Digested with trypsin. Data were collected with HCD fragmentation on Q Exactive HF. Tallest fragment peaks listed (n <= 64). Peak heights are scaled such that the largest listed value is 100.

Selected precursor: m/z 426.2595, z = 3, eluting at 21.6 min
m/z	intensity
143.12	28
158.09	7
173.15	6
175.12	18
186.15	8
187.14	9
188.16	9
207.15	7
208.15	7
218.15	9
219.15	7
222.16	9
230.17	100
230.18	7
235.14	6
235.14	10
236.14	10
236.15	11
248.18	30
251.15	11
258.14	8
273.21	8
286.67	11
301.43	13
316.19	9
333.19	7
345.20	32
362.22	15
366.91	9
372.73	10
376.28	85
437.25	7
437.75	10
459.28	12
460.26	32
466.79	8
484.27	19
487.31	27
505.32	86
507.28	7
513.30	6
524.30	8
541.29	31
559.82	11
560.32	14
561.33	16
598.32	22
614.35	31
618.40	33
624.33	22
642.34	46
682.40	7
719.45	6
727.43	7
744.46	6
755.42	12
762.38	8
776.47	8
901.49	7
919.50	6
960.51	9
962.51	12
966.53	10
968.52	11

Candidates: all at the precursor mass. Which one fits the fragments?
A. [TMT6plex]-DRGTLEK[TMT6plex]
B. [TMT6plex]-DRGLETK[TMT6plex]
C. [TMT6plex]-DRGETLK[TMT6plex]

The answer is A, [TMT6plex]-DRGTLEK[TMT6plex]. How many b and y ions match? 9 for A, 7 for B and 7 for C.

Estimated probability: 99%
Annotated peaks: 376.28 = y1, 505.32 = y2, 618.40 = y3, 719.45 = y4, 776.47 = y5, 466.79 = y6(2+), 345.20 = b1, 251.15 = b2(2+), 901.49 = b6, 487.31 = y2-H2O, 484.27 = b2-NH3, 541.29 = b3-NH3, 642.34 = b4-NH3, 755.42 = b5-NH3, 230.17 = cleaved tag